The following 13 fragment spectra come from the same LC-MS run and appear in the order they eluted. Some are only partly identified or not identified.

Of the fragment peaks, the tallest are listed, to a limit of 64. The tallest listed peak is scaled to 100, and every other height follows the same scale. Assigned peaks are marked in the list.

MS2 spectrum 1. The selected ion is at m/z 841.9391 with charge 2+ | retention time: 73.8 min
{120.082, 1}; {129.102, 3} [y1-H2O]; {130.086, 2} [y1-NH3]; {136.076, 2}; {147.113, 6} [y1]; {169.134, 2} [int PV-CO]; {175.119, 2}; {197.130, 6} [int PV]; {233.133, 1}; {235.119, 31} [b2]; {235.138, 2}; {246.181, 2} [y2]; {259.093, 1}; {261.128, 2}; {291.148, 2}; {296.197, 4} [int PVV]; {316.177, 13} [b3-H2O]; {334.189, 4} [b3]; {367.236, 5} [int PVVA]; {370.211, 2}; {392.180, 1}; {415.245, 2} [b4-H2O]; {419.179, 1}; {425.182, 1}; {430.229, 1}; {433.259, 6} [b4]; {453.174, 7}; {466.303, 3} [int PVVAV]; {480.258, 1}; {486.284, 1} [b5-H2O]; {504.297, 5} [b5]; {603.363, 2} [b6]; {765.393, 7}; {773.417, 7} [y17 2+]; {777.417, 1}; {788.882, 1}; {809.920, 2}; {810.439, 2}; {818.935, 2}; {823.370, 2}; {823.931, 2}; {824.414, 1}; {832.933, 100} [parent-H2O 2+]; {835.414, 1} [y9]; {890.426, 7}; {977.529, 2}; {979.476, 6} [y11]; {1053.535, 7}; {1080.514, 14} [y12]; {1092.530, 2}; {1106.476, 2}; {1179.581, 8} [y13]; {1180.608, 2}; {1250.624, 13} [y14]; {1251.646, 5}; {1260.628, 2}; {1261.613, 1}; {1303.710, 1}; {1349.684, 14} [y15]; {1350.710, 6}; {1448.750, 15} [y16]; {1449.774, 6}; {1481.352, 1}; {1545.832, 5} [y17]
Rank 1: HPVVAVTGSSGAGTS[Formyl]TVK
Estimated confidence: long shot
Close rivals: HPVVAVTGSS[Formyl]GAGTSTVK - long shot; HPVVAVTGSSGAGT[Formyl]STVK - long shot; HPVVAVTGSSGAGTST[Formyl]VK - long shot
The site of the modification is ambiguous.

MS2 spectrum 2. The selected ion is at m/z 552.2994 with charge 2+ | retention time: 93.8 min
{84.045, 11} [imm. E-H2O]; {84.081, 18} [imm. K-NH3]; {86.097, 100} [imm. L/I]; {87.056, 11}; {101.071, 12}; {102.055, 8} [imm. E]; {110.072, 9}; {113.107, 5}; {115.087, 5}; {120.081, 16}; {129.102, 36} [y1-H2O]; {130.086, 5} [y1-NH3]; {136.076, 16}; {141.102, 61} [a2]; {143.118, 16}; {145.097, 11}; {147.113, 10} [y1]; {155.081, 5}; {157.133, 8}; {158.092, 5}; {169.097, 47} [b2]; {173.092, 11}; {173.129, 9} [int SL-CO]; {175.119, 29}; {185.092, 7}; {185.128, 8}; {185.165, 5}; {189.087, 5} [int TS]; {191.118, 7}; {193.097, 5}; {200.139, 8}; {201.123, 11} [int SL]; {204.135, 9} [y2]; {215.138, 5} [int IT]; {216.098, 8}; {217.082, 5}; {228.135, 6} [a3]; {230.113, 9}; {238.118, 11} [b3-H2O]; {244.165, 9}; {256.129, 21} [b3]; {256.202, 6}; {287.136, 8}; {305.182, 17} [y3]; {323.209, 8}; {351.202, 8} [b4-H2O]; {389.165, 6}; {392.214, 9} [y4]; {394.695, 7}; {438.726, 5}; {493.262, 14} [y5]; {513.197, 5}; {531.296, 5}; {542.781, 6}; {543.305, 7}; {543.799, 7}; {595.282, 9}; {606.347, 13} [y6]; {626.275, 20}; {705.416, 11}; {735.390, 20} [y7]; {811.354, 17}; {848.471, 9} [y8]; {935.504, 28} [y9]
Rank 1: [Delta:H(2)C(2)]-AASLEITSTGK
Estimated confidence: likely
Close rivals: none found

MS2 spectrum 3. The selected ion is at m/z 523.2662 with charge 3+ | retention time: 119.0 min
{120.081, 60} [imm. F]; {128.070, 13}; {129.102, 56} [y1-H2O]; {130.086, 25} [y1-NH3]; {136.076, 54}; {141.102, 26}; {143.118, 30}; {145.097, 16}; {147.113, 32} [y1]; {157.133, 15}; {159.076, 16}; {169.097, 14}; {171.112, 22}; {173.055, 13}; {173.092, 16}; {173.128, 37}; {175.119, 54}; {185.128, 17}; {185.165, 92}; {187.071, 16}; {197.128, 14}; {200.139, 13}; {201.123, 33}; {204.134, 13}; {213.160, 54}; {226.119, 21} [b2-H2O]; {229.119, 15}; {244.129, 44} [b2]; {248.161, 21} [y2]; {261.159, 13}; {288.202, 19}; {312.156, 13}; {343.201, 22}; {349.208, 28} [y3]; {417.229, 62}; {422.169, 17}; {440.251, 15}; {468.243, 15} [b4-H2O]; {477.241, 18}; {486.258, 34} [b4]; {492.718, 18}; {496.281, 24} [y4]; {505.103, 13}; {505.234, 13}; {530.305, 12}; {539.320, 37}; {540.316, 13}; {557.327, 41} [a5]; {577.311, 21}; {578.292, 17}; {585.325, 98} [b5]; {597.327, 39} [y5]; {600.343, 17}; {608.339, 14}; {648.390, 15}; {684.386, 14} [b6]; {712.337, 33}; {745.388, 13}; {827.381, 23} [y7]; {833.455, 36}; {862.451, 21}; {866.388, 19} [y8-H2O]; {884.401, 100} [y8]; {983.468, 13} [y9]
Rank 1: KDT[Formyl]LVVGDDTFTTK
Estimated confidence: likely
Close rivals: none found

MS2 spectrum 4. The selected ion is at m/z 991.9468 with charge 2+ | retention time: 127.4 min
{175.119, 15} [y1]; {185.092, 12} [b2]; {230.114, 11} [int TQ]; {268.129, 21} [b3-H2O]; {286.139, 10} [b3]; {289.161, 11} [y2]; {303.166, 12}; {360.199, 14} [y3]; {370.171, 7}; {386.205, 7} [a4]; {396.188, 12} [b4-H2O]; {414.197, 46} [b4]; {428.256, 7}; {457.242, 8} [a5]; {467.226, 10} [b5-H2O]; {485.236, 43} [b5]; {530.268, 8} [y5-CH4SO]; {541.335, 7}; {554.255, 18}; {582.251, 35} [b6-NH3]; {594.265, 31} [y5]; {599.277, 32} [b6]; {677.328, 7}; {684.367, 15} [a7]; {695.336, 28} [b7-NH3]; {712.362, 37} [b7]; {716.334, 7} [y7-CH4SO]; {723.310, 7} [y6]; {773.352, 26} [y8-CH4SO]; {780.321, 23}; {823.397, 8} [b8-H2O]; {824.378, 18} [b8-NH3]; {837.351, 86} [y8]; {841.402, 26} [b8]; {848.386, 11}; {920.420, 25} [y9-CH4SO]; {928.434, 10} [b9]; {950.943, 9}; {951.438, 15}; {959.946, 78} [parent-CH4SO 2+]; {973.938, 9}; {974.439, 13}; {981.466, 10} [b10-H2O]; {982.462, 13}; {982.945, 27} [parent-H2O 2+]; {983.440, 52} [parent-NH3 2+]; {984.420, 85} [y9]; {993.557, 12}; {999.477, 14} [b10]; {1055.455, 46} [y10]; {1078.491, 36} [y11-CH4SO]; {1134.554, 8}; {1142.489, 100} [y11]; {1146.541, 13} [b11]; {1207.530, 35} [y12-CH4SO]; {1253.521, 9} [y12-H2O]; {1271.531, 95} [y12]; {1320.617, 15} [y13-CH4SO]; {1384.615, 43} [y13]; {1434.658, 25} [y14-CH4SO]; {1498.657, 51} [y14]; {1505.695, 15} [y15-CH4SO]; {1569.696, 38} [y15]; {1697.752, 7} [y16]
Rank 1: PSTQANLESAFGGESM[Oxidation]ANR
Estimated confidence: near certain
Close rivals: none found
Modifications: oxidation on M16

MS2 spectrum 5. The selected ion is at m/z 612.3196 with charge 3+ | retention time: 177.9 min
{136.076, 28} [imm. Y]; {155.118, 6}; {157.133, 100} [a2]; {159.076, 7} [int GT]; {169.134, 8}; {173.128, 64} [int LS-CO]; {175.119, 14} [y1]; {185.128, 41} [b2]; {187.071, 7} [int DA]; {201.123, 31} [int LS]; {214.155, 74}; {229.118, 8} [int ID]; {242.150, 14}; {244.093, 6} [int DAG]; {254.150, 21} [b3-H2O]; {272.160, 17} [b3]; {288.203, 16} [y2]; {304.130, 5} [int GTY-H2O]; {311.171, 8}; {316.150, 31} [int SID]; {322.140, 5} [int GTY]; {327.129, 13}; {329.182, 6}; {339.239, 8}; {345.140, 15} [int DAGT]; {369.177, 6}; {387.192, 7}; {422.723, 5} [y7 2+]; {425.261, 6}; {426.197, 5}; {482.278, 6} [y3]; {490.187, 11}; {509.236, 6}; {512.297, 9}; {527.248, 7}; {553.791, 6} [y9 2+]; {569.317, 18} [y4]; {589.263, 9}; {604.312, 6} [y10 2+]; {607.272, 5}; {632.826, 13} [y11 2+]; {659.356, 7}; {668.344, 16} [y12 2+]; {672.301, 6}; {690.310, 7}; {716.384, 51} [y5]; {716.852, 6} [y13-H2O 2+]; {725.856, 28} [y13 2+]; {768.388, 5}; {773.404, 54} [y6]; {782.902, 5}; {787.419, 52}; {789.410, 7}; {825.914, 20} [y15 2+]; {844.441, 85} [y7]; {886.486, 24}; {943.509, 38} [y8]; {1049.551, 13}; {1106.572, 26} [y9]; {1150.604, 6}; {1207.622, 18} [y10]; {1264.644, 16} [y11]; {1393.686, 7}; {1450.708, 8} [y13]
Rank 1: ALSIDAGTYVAGFSH[Carbamidomethyl]LR
Estimated confidence: likely
Close rivals: none found

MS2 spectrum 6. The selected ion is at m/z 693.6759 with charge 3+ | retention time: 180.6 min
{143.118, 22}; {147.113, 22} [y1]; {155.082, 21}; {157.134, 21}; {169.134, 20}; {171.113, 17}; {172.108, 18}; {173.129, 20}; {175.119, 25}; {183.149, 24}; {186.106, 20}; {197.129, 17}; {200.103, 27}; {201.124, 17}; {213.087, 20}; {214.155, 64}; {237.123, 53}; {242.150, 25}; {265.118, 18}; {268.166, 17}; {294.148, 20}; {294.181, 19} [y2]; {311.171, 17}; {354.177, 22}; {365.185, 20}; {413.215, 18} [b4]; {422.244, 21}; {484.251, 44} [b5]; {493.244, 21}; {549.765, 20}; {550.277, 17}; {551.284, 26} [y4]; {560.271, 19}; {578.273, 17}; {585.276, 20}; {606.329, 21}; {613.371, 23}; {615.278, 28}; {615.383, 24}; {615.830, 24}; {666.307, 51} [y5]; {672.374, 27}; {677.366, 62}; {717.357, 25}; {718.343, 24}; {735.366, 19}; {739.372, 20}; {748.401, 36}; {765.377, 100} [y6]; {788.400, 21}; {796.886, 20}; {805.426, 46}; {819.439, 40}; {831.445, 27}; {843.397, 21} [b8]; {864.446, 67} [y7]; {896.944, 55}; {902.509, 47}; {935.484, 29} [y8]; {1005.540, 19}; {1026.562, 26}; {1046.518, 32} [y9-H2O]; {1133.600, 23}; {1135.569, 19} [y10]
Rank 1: VGQQAPDFTAT[Formyl]AVVDQEFK
Estimated confidence: very likely
Close rivals: none found
Modifications: formylation on T11

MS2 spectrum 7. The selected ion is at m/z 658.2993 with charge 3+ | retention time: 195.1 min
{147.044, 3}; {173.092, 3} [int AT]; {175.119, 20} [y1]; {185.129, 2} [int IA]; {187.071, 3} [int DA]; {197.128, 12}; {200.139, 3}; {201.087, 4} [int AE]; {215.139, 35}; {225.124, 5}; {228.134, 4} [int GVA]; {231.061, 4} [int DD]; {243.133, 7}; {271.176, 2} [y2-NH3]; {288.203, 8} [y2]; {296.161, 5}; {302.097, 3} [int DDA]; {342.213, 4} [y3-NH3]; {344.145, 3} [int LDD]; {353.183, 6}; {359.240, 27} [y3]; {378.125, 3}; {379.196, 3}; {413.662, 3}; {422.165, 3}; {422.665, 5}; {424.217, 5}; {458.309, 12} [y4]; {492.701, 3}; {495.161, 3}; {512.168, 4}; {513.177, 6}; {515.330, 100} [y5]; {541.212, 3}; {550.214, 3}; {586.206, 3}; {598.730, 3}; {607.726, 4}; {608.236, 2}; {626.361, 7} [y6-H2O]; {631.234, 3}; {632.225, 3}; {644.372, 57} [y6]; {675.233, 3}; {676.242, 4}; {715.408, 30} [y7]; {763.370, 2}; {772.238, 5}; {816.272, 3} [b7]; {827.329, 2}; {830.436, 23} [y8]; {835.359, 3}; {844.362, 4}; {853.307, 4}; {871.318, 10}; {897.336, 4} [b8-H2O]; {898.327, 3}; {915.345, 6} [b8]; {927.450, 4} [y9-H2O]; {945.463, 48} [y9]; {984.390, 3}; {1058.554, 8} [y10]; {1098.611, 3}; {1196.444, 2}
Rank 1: EIATAYNVLDDAEGVALR, carrying an iron(III) ion in place of three protons (+52.911 Da) at an undetermined site
Estimated confidence: very likely
Close rivals: none found

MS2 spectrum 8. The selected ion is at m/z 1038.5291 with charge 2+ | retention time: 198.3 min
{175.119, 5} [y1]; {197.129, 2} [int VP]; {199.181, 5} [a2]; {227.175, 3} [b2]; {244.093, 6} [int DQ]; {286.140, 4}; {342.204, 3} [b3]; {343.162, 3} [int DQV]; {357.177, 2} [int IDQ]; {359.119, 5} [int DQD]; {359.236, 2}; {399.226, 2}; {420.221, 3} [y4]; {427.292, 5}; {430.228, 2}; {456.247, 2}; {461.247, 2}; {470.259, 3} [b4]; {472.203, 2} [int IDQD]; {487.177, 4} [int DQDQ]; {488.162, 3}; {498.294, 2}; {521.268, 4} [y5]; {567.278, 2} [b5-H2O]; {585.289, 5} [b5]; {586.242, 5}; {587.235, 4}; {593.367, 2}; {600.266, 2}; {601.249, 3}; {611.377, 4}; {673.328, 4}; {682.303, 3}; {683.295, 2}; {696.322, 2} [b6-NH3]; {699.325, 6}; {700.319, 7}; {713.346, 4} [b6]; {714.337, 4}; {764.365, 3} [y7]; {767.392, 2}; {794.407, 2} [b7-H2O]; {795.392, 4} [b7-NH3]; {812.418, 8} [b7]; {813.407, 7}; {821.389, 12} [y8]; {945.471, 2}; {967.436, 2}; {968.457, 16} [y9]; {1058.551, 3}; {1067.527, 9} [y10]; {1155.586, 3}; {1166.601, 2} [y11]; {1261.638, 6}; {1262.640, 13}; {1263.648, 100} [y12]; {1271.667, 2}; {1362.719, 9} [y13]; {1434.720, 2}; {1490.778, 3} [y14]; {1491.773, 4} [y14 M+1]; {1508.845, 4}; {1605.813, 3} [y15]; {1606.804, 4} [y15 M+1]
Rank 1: LIDQDQVPVVFGGWTSASR isolated at M+1
Estimated confidence: very likely
Close rivals: none found
Modifications: none

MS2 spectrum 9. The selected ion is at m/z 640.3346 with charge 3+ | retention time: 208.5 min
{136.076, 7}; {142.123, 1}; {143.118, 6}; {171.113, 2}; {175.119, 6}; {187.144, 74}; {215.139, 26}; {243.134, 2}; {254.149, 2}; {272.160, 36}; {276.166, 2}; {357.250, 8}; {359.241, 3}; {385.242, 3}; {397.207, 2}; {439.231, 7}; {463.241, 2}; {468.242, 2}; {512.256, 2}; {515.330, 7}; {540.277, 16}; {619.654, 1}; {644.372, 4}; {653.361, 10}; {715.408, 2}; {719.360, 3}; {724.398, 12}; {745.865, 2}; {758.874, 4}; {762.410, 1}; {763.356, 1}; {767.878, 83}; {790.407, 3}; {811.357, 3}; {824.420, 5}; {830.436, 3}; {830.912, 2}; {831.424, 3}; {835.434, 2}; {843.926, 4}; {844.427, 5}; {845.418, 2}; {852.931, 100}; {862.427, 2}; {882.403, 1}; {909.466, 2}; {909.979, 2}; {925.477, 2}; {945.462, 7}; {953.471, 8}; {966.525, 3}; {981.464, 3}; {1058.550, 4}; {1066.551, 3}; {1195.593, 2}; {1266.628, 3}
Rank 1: unassigned

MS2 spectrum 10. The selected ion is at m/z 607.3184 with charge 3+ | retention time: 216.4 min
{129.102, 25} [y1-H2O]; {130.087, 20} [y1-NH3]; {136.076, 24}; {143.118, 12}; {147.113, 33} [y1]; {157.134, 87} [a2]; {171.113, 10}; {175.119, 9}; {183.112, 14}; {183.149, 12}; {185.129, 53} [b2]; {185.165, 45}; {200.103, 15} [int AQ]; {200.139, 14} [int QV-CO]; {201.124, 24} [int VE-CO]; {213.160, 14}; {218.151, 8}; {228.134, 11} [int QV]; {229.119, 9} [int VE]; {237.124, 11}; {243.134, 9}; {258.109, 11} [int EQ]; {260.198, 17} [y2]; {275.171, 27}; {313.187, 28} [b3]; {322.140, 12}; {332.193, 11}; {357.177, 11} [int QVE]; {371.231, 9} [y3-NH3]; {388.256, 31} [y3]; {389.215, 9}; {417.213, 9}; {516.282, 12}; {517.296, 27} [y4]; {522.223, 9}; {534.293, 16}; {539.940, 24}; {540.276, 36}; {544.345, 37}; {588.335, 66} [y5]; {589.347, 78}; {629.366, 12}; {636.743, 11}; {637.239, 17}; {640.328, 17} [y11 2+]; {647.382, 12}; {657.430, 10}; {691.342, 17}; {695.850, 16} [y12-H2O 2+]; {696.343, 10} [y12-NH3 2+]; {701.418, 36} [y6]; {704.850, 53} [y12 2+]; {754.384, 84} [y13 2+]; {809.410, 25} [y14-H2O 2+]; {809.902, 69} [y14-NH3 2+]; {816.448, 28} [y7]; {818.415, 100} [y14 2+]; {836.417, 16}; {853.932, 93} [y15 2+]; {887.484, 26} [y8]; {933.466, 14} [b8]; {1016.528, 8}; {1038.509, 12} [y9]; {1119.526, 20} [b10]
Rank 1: LAQVEQLEADLAEQLK plus a sodium ion in place of a proton (+21.982 Da), site not determined
Estimated confidence: very likely
Close rivals: none found

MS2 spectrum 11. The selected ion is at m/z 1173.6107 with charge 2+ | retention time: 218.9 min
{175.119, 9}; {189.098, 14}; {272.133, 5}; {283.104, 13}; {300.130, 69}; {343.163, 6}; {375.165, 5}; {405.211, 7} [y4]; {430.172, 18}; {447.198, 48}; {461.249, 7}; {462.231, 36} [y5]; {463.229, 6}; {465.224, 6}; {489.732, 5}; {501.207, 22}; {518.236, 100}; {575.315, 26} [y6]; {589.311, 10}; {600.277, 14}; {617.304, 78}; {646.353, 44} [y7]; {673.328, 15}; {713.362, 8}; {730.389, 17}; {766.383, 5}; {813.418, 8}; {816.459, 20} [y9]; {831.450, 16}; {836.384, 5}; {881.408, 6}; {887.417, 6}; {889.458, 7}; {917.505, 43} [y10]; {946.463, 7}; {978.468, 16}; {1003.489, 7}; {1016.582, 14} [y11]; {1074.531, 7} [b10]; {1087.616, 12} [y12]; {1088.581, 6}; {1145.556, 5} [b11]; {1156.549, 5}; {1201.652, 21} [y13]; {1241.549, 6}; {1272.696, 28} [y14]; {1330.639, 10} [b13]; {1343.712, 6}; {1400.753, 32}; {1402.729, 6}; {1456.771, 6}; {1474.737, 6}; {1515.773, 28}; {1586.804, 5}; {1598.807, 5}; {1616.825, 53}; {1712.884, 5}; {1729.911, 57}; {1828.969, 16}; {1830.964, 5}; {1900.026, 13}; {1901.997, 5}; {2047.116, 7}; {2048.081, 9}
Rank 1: [Formyl]-NQFAVLTNGTANAVTGIALGGSNK
Estimated confidence: long shot
Close rivals: NQFAVLT[Formyl]NGTANAVTGIALGGSNK - long shot; NQFAVLTNGT[Formyl]ANAVTGIALGGSNK - long shot
The site of the modification is ambiguous.

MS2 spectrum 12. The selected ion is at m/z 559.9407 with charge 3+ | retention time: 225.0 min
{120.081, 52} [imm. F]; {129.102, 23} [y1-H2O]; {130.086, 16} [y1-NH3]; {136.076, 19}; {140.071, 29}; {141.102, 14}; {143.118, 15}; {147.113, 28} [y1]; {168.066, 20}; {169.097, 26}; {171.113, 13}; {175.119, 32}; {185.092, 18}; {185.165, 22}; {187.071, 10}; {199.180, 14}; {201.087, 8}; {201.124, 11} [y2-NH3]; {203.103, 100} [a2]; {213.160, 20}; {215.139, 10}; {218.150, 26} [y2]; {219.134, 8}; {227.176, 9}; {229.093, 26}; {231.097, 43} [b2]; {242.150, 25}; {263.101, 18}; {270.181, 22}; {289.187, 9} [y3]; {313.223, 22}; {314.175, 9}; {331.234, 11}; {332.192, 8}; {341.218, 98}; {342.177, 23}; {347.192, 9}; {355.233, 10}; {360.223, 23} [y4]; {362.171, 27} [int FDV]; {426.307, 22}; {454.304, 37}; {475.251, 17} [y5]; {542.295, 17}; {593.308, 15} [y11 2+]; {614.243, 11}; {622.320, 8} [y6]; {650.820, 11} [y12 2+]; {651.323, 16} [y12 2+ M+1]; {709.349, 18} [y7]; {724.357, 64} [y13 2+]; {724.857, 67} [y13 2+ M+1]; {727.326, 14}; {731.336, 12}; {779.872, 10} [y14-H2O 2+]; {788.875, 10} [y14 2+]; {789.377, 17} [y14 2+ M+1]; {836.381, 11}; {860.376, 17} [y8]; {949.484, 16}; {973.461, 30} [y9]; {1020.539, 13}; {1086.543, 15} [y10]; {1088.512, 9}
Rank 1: TEFDVILESFDAAAK and a sodium ion in place of a proton (+21.982 Da), position not fixed by the fragments
Estimated confidence: very likely
Close rivals: none found

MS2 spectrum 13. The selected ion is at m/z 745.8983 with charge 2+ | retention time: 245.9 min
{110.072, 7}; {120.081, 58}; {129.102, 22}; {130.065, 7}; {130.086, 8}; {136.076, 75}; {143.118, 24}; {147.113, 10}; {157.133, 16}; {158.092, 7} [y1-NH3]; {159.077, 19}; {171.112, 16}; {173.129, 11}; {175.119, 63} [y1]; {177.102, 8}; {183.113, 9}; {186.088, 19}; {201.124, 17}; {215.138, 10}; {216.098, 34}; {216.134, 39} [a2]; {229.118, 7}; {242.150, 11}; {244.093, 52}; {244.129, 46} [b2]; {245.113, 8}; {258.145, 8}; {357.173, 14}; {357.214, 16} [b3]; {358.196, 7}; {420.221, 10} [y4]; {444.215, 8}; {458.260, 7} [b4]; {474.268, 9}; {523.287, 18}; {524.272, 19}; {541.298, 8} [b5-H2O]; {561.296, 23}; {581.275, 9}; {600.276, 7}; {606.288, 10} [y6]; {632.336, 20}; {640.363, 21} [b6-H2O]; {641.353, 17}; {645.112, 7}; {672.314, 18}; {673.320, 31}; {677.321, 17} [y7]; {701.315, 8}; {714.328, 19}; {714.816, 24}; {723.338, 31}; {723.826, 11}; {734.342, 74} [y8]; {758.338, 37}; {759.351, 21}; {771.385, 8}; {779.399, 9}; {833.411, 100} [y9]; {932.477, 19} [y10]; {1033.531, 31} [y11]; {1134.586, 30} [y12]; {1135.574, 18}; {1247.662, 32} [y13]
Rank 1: [Carbamidomethyl]-SVITTVVGAADSASR
Estimated confidence: likely
Close rivals: none found

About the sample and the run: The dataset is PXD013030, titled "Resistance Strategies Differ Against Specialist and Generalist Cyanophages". Conditions of this sample: organism: Synechococcus; treatment: cyanophage infection. The peptides result from digestion with trypsin. MS instrument: Q Exactive | fragmentation: HCD.